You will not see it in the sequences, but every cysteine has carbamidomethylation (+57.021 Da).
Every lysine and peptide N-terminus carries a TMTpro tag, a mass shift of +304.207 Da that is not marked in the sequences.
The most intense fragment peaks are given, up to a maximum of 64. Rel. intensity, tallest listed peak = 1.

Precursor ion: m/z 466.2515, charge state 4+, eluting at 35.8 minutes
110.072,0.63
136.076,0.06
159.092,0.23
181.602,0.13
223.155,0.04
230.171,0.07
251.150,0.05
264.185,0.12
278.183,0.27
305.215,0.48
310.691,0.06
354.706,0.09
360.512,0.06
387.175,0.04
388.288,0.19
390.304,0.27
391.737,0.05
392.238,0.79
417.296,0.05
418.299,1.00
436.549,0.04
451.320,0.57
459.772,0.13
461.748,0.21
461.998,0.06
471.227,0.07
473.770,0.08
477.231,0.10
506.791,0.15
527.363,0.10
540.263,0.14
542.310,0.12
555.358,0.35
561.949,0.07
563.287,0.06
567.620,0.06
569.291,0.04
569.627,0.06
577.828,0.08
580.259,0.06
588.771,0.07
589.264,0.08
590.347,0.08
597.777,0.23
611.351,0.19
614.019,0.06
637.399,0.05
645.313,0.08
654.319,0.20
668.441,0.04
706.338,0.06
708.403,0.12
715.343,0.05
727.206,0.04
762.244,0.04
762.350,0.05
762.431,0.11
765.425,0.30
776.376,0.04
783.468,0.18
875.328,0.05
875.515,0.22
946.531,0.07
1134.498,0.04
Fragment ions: -
Candidate: none found
Measured neutral mass: 1860.977 Da

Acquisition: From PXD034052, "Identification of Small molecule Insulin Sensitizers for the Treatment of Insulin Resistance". Species of origin: Mus musculus. Sample conditions: multiplex: pooled TMTpro-16plex channels of mixed experimental conditions. The proteins were cleaved with trypsin. Fragmentation was carried out by HCD, with Orbitrap Eclipse as the instrument.